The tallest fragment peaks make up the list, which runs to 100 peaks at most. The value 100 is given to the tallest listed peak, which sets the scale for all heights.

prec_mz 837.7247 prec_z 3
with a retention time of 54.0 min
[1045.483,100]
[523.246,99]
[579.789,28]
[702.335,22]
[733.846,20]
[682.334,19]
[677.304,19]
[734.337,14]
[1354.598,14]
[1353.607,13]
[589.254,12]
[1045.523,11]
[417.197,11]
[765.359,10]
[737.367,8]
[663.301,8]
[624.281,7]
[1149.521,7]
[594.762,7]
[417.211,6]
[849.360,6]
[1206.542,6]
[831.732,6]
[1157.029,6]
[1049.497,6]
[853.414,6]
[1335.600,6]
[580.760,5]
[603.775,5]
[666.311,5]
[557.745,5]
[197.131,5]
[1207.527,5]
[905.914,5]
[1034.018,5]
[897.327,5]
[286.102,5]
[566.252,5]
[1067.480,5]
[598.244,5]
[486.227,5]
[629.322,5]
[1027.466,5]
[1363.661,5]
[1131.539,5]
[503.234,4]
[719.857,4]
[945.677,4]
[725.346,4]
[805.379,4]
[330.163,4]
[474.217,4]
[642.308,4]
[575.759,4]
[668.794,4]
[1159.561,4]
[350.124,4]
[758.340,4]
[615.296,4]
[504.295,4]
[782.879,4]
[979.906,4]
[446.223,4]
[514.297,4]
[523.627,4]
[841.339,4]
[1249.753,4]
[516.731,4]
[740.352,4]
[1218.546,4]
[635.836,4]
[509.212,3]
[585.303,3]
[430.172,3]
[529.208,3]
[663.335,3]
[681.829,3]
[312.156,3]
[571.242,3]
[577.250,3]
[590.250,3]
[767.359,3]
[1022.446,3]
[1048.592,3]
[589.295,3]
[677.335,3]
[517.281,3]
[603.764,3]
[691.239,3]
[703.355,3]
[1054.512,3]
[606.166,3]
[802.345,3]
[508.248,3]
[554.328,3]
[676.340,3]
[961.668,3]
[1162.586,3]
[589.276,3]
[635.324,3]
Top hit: SLSEGDITC[Carbamidomethyl]SVGFIPVDGC[Carbamidomethyl]IC[Carbamidomethyl]PK, secure
Modifications: carbamidomethylation on C9, carbamidomethylation on C19 and carbamidomethylation on C21
Elemental formula: C106H171N27O37S3
Mass error: +1.2 ppm
Bonds covered: 12 of 22
Taxon: Homo sapiens
Neutral mass: 2510.152 Da
Order not shown by the fragments: S1-E4, T8-V11, P15-V16, I20-K23
Ion assignments: internal-PV 197.131, internal-PVD 312.156, b4 417.197, a5 446.223, b5 474.217, y4 517.281, y9++ 523.246, internal-PVDGC[Carbamidomethyl] 529.208, b6-H2O 571.242, y10++ 579.789, b6 589.254, y5 677.304, y12++ 681.829, b7 702.335, y6 734.337, precursor-H2O+++ 831.732, y7 849.360, y9-H2O 1027.466, y9 1045.483, b11 1149.521, b12 1206.542, b13-H2O 1335.600, b13 1353.607

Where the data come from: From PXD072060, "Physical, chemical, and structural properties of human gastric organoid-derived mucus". Organisms in this study: Homo sapiens and Sus scrofa domesticus. enzyme=trypsin. Instrument | Bruker Daltonics timsTOF series.